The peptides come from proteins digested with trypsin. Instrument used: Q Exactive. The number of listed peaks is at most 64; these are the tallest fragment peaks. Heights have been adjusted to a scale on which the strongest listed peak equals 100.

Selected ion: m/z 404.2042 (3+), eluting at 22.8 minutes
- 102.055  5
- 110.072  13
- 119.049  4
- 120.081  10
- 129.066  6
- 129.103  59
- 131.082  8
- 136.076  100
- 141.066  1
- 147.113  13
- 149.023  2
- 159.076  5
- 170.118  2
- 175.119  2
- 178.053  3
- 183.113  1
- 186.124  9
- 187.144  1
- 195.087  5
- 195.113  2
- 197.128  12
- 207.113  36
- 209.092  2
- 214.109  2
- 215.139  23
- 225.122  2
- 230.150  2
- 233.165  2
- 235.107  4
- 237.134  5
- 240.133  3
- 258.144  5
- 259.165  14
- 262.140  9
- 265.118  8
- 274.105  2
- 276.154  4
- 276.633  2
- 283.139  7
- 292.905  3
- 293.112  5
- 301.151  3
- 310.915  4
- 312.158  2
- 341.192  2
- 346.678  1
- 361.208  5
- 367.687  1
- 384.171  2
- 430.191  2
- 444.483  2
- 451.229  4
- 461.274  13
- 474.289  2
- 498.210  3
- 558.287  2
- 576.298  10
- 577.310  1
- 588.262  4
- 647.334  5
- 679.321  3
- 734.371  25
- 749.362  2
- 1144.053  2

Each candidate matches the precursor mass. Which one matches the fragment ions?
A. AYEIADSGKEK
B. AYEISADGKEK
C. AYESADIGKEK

AYEISADGKEK, listed as B. Matched b and y ions stand at 6 for A, 8 for B and 4 for C.

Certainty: high, 99%
Annotated peaks:
- 136.076: Y immonium
- 129.103: y(1)-H2O
- 207.113: a(2)
- 734.371: y(7)
- 461.274: y(4)
- 147.113: y(1)
- 576.298: y(5)
- 186.124: int. GK
- 131.082: int. SA-CO
- 265.118: int. YE-CO
- 102.055: E immonium
- 293.112: int. YE
- 647.334: y(6)
- 258.144: y(2)-H2O
- 159.076: int. SA
- 235.107: b(2)
- 276.154: y(2)
- 301.151: int. DGK
- 558.287: y(5)-H2O
- 430.191: int. DGKE
- 274.105: int. SAD
- 141.066: int. SA-H2O
- 367.687: y(7)++